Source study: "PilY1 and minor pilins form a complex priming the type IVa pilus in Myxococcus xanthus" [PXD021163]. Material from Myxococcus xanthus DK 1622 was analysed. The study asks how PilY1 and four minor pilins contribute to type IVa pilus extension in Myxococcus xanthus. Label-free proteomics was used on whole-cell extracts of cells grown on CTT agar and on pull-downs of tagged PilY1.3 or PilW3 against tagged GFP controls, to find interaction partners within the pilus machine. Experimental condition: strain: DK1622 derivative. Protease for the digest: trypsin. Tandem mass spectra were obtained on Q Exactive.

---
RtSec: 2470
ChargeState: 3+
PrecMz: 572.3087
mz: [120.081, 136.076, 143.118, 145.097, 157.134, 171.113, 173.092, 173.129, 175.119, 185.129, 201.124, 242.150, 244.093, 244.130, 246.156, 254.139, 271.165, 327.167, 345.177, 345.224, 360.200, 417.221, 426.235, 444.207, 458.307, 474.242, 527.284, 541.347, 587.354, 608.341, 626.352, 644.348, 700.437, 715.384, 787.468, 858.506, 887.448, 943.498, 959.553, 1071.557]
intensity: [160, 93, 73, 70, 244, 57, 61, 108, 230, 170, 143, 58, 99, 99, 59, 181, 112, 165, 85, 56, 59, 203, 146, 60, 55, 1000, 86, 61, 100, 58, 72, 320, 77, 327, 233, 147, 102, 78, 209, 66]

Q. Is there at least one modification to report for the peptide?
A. No modifications to list.

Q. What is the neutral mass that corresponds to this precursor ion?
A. Computed: 1713.904 Da. Method: (m/z − 1.00728) × 3.

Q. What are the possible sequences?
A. SGVTVTVQDIAAVGGGGAR (firm)

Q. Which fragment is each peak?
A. y1 (175.119) | y2 (246.156) | y4 (360.200) | y5 (417.221) | y6 (474.242) | y8 (644.348) | y9 (715.384) | y11 (943.498) | b3 (244.130) | b4 (345.177) | b9 (887.448) | b4-H2O (327.167) | b5-H2O (426.235) | b6-H2O (527.284) | b7-H2O (626.352) | internal AV-CO (143.118) | internal IA-CO (157.134) | internal AV (171.113) | internal VT-CO (173.129) | internal IA (185.129) | internal VT (201.124) | internal AAV (242.150) | internal QD (244.093) | internal TVQD (444.207)

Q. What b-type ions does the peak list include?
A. b3, b4 and b9.

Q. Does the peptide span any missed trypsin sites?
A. No, none.